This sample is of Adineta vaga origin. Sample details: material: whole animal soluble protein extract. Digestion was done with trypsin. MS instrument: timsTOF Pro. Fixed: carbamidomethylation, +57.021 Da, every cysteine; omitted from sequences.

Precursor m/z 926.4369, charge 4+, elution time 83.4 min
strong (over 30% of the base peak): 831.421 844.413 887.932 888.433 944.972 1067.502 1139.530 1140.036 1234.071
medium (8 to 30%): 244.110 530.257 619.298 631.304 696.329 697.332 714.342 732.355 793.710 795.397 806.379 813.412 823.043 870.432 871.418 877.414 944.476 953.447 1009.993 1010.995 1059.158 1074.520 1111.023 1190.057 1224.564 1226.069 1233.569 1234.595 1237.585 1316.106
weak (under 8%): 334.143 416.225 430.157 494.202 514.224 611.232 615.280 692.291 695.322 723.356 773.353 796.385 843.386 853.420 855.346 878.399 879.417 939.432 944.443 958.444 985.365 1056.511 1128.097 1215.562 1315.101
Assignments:
806.379  y6
953.447  y7 +F
723.356  y11++
844.413  y14++ +GAN
887.932  y15++ +S
944.476  y16++ +I
1111.023  y19++ +ADM[Oxidation]
1139.530  y20++ +G
1190.057  y21++ +T
793.710  y21+++
1233.569  y22++ +S
1315.101  y23++ +Y
530.257  b5
631.304  b6 +T
732.355  b7 +T
831.421  b8 +V
1074.520  b10 +GW
1237.585  b11 +Y
879.417  y15-NH3++
1224.564  y22-H2O++
714.342  b7-H2O
813.412  b8-H2O
870.432  b9-H2O
871.418  b9-NH3
1056.511  b10-H2O
244.110  int(GW)
494.202  int(GWYS)
888.433  y15++ isotope
944.972  y16++ isotope
1140.036  y20++ isotope
1234.071  y22++ isotope
Plausible peptides:
#1 VNSTQTTVGWYSTGADM[Oxidation]ISGANLIHEFYTHETR, probability 0.99
Modified residues: oxidation on M17 | Molecular formula: C161H240N44O55S | Calculated mass: 3701.7056 Da | Mass error: +3.5 ppm | Bonds covered: 15 of 32 | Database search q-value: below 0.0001 | Measured neutral mass: 3701.718 Da